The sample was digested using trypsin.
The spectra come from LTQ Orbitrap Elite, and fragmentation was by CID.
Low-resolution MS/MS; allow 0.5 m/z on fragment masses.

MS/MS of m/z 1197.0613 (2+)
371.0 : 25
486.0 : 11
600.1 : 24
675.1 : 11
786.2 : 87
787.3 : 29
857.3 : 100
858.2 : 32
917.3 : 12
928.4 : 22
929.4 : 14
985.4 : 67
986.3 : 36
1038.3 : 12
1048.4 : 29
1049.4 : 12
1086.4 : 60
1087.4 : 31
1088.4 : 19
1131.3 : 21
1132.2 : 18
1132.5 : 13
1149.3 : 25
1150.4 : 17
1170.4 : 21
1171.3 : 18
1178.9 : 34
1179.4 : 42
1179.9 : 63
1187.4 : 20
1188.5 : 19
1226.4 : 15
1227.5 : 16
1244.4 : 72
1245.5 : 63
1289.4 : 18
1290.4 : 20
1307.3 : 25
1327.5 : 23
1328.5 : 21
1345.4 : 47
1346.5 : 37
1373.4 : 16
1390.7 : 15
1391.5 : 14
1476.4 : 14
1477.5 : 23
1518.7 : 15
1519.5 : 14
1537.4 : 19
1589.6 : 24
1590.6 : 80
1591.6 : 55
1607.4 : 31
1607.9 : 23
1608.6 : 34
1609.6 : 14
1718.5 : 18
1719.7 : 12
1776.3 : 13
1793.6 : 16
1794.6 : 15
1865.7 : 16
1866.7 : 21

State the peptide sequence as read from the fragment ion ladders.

For the precursor at m/z 1197.0613 in charge state 2+, the neutral mass is 2392.108 Da.

The y series goes from the C-terminus, and its starting value is water plus a proton (19.018):
y 371.0: +352.0 = a gap of unknown composition
y 486.0: +115.0 = D
y 600.1: +114.1 = N
y 786.2: +186.1 = W
y 857.3: +71.1 = A
y 928.4: +71.1 = A
y 985.4: +57.0 = G
y 1086.4: +101.0 = T
y 1187.4: +101.0 = T
y 1244.4: +57.0 = G
y 1345.4: +101.0 = T
y 1476.4: +131.0 = M
y 1590.6: +114.2 = N
y 1718.5: +127.9 = K/Q
y 1865.7: +147.2 = F
The gap from the last y ion to the whole peptide (MH+) is 527.4, which corresponds to a gap of unknown composition

b ions, from the N-terminus, starting at a proton (1.007):
b 675.1: +674.1 = a gap of unknown composition
b 917.3: +242.2 = a gap, perhaps E + L/I, or K/Q + N
b 1048.4: +131.1 = M
b 1149.3: +100.9 = T
b 1307.3: +158.0 = a gap, perhaps A + S, or G + T
b 1793.6: +486.3 = a gap of unknown composition

Combined: [gap 527.4]F(K/Q)NMTGTTGAAWND[gap 352.0]. These steps give only the mass of each gap.

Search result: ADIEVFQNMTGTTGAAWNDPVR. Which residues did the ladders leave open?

527.4 Da is ADIEV, whose residues add up to 527.259.
352.0 Da is PVR, whose residues add up to 352.222.
Its calculated mass is 2392.112 Da, and the precursor gives 2392.108.

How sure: 0.99
Matched peaks: 371.0: y3, 486.0: y4, 600.1: y5, 786.2: y6, 857.3: y7, 928.4: y8, 985.4: y9, 1086.4: y10, 1187.4: y11, 1244.4: y12, 1345.4: y13, 1476.4: y14, 1590.6: y15, 1718.5: y16, 1865.7: y17, 675.1: b6, 917.3: b8, 1048.4: b9, 1149.3: b10, 1307.3: b12, 1793.6: b17, 1170.4: y11-NH3, 1226.4: y12-H2O, 1227.5: y12-NH3, 1327.5: y13-H2O, 1038.3: y19-H2O++, 1131.3: b10-H2O, 1289.4: b12-H2O, 1290.4: b12-NH3, 1589.6: b16-H2O, 787.3: y6 M+1, 858.2: y7 M+1, 929.4: y8 M+1, 986.3: y9 M+1, 1049.4: b9 M+1, 1087.4: y10 M+1, 1132.2: b10-H2O M+1, 1150.4: b10 M+1, 1171.3: y11-NH3 M+1, 1188.5: y11 M+1, 1245.5: y12 M+1, 1346.5: y13 M+1, 1591.6: y15 M+1, 1719.7: y16 M+1, 1794.6: b17 M+1, 1866.7: y17 M+1